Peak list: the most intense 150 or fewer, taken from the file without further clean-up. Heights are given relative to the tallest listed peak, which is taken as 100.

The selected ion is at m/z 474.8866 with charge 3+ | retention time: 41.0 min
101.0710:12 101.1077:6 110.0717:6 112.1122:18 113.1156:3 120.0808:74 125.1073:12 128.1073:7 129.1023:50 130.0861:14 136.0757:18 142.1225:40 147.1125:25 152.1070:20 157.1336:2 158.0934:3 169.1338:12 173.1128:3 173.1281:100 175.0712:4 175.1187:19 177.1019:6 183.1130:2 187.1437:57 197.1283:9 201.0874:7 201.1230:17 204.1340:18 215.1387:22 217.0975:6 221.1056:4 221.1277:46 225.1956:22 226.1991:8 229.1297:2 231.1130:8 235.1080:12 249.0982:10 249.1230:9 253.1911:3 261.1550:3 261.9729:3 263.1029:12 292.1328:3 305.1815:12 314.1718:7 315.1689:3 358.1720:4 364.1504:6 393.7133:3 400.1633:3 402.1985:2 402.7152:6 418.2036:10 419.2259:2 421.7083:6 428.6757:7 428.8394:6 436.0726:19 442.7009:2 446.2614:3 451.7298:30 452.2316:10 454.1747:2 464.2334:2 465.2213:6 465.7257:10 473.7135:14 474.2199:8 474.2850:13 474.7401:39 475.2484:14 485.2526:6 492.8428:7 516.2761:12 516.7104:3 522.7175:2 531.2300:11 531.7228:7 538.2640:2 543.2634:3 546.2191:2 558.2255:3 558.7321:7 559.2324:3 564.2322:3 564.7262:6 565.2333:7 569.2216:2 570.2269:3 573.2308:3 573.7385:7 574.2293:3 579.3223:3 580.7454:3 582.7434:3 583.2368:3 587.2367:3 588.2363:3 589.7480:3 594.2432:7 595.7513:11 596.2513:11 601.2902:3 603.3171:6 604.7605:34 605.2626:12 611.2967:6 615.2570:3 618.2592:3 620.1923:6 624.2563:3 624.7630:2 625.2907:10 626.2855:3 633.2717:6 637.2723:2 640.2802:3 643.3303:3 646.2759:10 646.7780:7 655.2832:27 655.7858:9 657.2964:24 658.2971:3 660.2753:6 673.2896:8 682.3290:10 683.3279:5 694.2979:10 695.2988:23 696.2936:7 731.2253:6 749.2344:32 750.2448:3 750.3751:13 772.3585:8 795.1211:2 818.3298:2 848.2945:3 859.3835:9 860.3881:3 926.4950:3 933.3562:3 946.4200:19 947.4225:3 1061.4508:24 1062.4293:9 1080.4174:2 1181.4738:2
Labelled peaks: no ion series assigned
Rank 1: not identified
Measured neutral mass: 1421.638 Da

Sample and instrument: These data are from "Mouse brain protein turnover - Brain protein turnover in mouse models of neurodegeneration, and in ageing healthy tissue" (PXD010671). Species: Mus musculus. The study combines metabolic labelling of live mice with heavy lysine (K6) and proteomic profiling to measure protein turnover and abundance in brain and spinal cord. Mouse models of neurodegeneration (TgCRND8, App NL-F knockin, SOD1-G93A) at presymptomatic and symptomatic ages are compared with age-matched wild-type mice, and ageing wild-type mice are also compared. Mice fed 13C6-lysine diet for 6-8 days; tissue fractionated, proteins detergent-extracted, SDS-PAGE, 16 gel slices in-gel trypsin digested; nanoLC C18 120 min gradient, Q Exactive Plus DDA HCD; SILAM turnover and label-free quantification in MaxQuant. The sample: medium: heavy lysine (13C6-lysine) diet. Digestion: trypsin. Fragmentation technique: HCD.